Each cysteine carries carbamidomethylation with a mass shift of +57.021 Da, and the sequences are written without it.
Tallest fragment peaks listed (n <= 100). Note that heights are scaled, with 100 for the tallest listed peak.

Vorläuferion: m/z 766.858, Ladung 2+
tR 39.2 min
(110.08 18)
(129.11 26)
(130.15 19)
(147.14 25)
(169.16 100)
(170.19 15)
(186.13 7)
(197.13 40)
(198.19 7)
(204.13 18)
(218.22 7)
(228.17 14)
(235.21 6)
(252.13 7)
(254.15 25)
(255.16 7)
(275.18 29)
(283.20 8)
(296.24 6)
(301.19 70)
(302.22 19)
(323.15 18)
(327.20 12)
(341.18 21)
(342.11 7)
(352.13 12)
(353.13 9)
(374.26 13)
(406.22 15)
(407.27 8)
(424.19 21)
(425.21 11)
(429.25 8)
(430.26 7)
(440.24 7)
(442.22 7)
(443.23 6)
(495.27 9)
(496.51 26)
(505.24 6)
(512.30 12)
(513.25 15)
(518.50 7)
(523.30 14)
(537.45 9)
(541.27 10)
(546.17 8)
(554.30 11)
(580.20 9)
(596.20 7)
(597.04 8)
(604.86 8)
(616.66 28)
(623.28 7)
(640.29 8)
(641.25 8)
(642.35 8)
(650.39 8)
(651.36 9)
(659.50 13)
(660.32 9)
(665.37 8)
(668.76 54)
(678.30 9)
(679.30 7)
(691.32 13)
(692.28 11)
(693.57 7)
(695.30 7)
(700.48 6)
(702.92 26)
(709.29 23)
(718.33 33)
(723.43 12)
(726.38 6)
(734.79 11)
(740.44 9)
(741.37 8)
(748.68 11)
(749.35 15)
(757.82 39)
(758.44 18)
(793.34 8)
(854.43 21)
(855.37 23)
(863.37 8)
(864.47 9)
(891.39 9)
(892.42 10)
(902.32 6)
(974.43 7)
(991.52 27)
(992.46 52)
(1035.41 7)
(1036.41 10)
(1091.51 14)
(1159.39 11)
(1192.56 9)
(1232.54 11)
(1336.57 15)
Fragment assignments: y1 +K = 147.14, y2 +A = 218.22, y3 +G = 275.18, y4 +V = 374.26, y7 +SWA = 718.33, y8²⁺ +E = 424.19, b9 = 902.32, b11 +WA = 1159.39, y1-H2O = 129.11, b4-NH3 = 327.20, b5-NH3 = 442.22, b6-H2O = 597.04, parent-H2O²⁺ = 757.82
Shortlist:
1. DGNGDRAESWAVGAK: almost certain, 98%
Mods: none | Calculated monoisotopic mass: 1531.7015 Da | Intensity explained: 16% | Cleavages seen: 7 of 14 | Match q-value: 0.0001 | Measured neutral mass: 1531.701 Da

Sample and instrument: The origin of the sample is Salmonella phage SPN3US. Experimental condition: material: cells; medium: M9CA medium with glucose. Protease: trypsin. Acquired on Orbitrap Fusion Lumos. Expect fragment mass errors of up to 0.5 m/z.